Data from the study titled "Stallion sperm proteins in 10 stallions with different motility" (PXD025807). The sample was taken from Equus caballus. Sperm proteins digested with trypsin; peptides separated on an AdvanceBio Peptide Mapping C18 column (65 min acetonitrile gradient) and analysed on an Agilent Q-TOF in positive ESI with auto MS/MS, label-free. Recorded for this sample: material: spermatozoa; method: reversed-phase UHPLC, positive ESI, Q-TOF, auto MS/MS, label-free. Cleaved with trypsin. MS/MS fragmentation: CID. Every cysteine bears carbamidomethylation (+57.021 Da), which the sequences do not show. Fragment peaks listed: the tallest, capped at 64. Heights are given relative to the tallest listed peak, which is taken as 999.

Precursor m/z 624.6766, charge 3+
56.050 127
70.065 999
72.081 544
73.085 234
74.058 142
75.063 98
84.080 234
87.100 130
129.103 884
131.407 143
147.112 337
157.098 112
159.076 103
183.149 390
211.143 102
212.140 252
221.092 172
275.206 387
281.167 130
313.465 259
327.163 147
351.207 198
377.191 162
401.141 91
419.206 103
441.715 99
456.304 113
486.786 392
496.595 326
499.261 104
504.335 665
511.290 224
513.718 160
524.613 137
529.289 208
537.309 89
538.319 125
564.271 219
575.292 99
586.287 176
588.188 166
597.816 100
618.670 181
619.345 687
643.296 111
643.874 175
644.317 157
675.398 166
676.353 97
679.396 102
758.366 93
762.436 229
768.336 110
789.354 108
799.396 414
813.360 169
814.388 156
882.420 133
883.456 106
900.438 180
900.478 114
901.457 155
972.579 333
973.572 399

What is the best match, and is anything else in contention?
KDAEAAGVGTPLSTAIDKK, probability 0.99

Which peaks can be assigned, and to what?
70.065: Imm-P
72.081: Imm-V
84.080: Imm-K-NH3
129.103: y1-H2O
147.112: y1
275.206: y2
441.715: b10-H2O++
486.786: y9++
499.261: b11++
537.309: y10++
586.287: b6
618.670: parent-H2O+++
643.296: b7
643.874: y13++
675.398: y6
676.353: b15-H2O++
679.396: y14++
762.436: y7
799.396: b9
882.420: b10-H2O
900.438: b10
972.579: y9

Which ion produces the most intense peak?
Peak at m/z 70.065, assigned Imm-P: the immonium ion of proline.

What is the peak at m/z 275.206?
The peak at m/z 275.206 belongs to y2, i.e. the last 2 residues (KK), charge 1+.

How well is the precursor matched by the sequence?
By calculation the m/z is 624.6739, which means an error of +4.2 ppm.